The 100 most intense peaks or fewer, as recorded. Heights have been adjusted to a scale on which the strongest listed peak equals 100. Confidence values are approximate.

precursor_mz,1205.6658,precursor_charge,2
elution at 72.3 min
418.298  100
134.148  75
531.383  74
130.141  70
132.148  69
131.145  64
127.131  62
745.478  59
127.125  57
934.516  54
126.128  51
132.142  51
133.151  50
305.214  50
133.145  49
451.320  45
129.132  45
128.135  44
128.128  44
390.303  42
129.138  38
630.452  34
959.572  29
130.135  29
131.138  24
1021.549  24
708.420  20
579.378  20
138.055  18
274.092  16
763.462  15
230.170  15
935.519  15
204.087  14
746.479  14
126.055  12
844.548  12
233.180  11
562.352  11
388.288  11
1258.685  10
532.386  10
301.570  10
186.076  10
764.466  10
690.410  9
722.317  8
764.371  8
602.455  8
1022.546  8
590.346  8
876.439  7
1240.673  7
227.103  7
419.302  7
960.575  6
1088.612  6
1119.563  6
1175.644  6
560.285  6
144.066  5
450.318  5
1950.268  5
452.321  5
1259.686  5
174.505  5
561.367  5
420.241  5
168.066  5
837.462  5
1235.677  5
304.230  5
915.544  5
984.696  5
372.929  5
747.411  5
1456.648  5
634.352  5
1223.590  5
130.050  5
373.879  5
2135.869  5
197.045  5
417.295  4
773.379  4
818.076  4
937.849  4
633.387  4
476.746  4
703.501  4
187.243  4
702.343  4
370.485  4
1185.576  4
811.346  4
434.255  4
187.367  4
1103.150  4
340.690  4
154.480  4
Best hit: [TMTpro]-LLVDVDESTLSPEEQK[TMTpro] [almost certain, 99%]
Monoisotopic mass: 2409.3136 Da
Precursor error: +1.4 ppm
Matched intensity: 81%
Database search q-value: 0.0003
Protein: Splicing factor 3B subunit 1 (Sf3b1, G3V7T6)
Residues: 478-493
Taxon: Rattus norvegicus
Measured neutral mass: 2409.317 Da
What each peak is: 418.30 is b1 | 134.15 is tag reporter | 531.38 is b2 | 130.14 is tag reporter | 132.15 is tag reporter | 131.15 is tag reporter | 127.13 is tag reporter | 745.48 is b4 | 127.13 is tag reporter | 934.52 is y5 | 126.13 is tag reporter | 132.14 is tag reporter | 133.15 is tag reporter | 305.21 is tag ion | 133.15 is tag reporter | 451.32 is y1 | 129.13 is tag reporter | 128.14 is tag reporter | 128.13 is tag reporter | 390.30 is a1 | 129.14 is tag reporter | 630.45 is b3 | 959.57 is b6 | 130.14 is tag reporter | 131.14 is tag reporter | 1021.55 is y6 | 708.42 is y3 | 579.38 is y2 | 935.52 is y5 isotope | 746.48 is b4 isotope | 844.55 is b5 | 562.35 is y2-NH3 | 1258.69 is b9-H2O | 532.39 is b2 isotope | 690.41 is y3-H2O | 602.46 is a3 | 1022.55 is y6 isotope | 227.10 is internal PE | 419.30 is b1 isotope | 960.58 is b6 isotope | 1088.61 is b7 | 1175.64 is b8 | 452.32 is y1 isotope | 1259.69 is b9-H2O isotope | 561.37 is y2-H2O | 837.46 is y4 | 1235.68 is y8

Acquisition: Origin (species): Rattus norvegicus. Recorded for this sample: material: whole brain. Proteolysis: trypsin. The measurements used Orbitrap Fusion as the mass spectrometer and HCD for fragmentation.